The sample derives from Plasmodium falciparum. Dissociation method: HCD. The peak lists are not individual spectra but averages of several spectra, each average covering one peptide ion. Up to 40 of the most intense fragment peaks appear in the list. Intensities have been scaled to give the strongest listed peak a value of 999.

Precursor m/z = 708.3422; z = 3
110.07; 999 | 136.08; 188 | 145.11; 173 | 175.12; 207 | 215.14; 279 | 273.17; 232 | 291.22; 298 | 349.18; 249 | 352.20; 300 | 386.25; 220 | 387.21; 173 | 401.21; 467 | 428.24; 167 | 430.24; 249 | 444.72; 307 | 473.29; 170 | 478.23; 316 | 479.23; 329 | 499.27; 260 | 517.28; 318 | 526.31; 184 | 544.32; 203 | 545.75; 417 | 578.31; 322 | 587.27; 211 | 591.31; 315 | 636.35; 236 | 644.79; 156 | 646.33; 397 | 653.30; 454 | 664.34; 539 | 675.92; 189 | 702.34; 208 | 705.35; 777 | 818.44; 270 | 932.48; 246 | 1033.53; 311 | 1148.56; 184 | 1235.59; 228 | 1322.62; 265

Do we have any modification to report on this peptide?
Yes; an iTRAQ 4-plex tag on the N-terminus.

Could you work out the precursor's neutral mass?
2122.005 Da = 3 × (m/z − 1.00728).

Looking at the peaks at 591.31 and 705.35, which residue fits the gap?
The spacing comes out at 114.04. That corresponds to asparagine (N), residue mass 114.04.

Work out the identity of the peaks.
175.12 [y(1) +R], 349.18 [y(3) +SS], 478.23 [y(4) +E], 591.31 [y(5) +I], 705.35 [y(6) +N], 818.44 [y(7) +I], 932.48 [y(8) +N], 1033.53 [y(9) +T], 1148.56 [y(10) +D], 1235.59 [y(11) +S], 1322.62 [y(12) +S], 430.24 [b(3) +(itraq4)-DGL], 517.28 [b(4) +S], 664.34 [b(5) +F], 401.21 [b(6)²⁺ +H], 444.72 [b(7)²⁺ +S], 545.75 [b(9)²⁺ +SD], 653.30 [b(11)²⁺ +TN], 499.27 [b(4)-H2O], 646.33 [b(5)-H2O], 479.23 [b(8)-H2O²⁺], 587.27 [b(10)-H2O²⁺], 644.79 [b(11)-NH3²⁺], 636.35 [a(5)], 702.34 [parent-H2O³⁺], 110.07 [immonium H], 145.11 [whole tag]

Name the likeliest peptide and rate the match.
{"(itraq4)-DGLSFHSSDTNINIESSR": 0.99}

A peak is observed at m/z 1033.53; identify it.
m/z 1033.53 is y(9): the last 9 residues (TNINIESSR), charge 1+.

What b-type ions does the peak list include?
b3, b4, b5, b6, b7, b9 and b11.